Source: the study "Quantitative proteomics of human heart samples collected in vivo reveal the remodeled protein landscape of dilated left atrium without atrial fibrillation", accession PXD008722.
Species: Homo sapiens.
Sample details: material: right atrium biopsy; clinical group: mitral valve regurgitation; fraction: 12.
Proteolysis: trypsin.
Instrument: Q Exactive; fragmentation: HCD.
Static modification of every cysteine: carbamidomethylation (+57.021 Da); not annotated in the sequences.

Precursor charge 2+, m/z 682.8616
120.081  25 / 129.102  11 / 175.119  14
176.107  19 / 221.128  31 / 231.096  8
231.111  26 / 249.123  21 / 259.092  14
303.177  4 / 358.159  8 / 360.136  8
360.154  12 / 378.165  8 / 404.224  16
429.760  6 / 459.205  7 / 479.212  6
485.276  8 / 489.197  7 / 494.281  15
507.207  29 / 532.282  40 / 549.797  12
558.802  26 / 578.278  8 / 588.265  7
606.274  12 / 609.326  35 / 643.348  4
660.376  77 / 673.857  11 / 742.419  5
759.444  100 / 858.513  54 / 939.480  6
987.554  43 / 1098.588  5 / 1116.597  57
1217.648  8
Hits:
  FTEEVVKQTQR (confidence 99%)
Calculated monoisotopic mass: 1363.7096 Da | Explained intensity: 96% | Bonds covered: 10 of 10 | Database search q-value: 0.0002 | Source protein: 4-trimethylaminobutyraldehyde dehydrogenase (ALDH9A1, P49189) | Order taken from the database: none
Interpreted peaks: 120.08 imm F, 175.12 y1, 221.13 a2, 231.10 internal TE, 231.11 b2-H2O, 249.12 b2, 259.09 internal EE, 303.18 y2, 358.16 internal EEV, 360.14 internal TEE, 360.15 b3-H2O, 378.17 b3, 404.22 y3, 429.76 y7 2+, 459.21 internal TEEV, 479.21 a4, 485.28 y8-H2O 2+, 489.20 b4-H2O, 494.28 y8 2+, 507.21 b4, 532.28 y4, 549.80 y9-H2O 2+, 558.80 y9 2+, 578.28 a5, 588.27 b5-H2O, 606.27 b5, 609.33 y10 2+, 643.35 y5-NH3, 660.38 y5, 673.86 precursor-H2O 2+, 742.42 y6-NH3, 759.44 y6, 858.51 y7, 987.55 y8, 1098.59 y9-H2O, 1116.60 y9, 1217.65 y10